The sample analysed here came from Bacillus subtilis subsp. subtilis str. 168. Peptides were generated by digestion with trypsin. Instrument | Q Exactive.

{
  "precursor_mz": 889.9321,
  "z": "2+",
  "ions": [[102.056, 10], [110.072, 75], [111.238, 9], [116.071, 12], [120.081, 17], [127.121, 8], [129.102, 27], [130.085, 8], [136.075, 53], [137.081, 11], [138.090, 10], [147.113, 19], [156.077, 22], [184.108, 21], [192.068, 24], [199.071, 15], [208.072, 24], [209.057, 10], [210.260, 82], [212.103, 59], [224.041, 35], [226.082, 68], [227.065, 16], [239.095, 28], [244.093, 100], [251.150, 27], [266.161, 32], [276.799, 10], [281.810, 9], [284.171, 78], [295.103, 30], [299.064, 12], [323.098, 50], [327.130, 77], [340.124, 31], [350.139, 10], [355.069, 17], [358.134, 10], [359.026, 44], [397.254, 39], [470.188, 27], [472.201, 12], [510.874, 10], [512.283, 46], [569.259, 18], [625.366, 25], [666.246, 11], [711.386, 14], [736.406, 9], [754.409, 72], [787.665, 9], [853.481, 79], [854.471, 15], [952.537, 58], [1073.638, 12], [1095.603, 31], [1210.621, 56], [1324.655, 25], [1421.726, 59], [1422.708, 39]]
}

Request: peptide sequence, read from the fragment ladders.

Precursor at m/z 889.9321 and 2+, hence neutral mass 1777.850 Da.

y ladder (C-terminus first), start = water + proton (19.018):
y1 147.113: +128.095 = K
y2 284.171: +137.058 = H
y3 397.254: +113.083 = L/I
y4 512.283: +115.029 = D
y5 625.366: +113.083 = L/I
y6 754.409: +129.043 = E
y7 853.481: +99.072 = V
y8 952.537: +99.056 = V
y9 1095.603: +143.066 = E(+14.02)
y10 1210.621: +115.018 = D
y11 1324.655: +114.034 = N
y12 1421.726: +97.071 = P
From the last y ion to the intact peptide (MH+): 357.13 = an open gap

b series (read from the N-terminus; start 1.007, a proton):
b2 244.093: +243.086 = maybe D + Q, or E + N, or G + W; order not shown
b3 358.134: +114.041 = N

From these steps alone: (243.086 Da)NPNDE[Methyl]VVELDLHK. Mass does not tell L from I, so L stands for either.

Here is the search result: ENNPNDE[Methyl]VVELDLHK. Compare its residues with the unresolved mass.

EN accounts for the 243.086 gap (calc. 243.086).
Calculated mass 1777.848 Da; observed 1777.850 Da.

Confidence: very likely
Peak identities: a1 102.056, H immonium 110.072, y1-H2O 129.102, y1-NH3 130.085, y1 147.113, internal NP-CO 184.108, internal NP 212.103, b2-H2O 226.082, b2-NH3 227.065, b2 244.093, internal LH 251.150, y2-H2O 266.161, y2 284.171, internal PND 327.130, b3-H2O 340.124, b3 358.134, y3 397.254, internal PNDE[Methyl] 470.188, internal NDE[Methyl]V 472.201, y4 512.283, internal PNDE[Methyl]V 569.259, y5 625.366, b6-H2O 666.246, y6-H2O 736.406, y6 754.409, y7 853.481, y8 952.537, y9 1095.603, y10 1210.621, y11 1324.655, y12 1421.726